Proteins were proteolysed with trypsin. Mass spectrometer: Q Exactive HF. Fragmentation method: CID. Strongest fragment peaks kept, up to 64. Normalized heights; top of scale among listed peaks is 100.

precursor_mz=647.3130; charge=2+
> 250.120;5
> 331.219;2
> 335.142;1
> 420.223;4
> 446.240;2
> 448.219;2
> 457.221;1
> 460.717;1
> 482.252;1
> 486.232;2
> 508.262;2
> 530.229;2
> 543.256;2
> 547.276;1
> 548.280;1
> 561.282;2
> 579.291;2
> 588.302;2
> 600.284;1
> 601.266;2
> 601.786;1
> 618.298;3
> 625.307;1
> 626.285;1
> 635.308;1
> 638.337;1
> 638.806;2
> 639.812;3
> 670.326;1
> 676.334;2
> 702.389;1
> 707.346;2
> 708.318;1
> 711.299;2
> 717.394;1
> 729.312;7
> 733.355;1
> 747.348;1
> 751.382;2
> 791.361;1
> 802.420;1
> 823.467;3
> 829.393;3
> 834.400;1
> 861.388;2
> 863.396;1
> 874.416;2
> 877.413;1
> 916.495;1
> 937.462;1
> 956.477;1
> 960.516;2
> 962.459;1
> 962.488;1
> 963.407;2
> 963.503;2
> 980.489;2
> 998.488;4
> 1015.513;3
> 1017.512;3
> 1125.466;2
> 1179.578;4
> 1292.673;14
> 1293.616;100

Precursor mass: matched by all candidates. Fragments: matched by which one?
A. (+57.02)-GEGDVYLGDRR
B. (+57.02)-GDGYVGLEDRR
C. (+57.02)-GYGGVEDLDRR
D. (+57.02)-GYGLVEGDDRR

D, i.e. (+57.02)-GYGLVEGDDRR. Matched b and y fragment ions: 5 for A, 4 for B, 4 for C and 10 for D.

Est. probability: 90%
Annotated peaks: 331.219 (y2 +RR) | 446.240 (y3 +D) | 561.282 (y4 +D) | 618.298 (y5 +G) | 747.348 (y6 +E) | 1179.578 (y10) | 448.219 (b4) | 676.334 (b6 +VE) | 733.355 (b7 +G) | 963.407 (b9 +DD) | 543.256 (y4-H2O) | 600.284 (y5-H2O) | 601.266 (y5-NH3) | 829.393 (y7-NH3) | 998.488 (y9-H2O) | 250.120 (a2) | 420.223 (a4) | 638.806 (precursor-NH3++) | 1293.616 (precursor)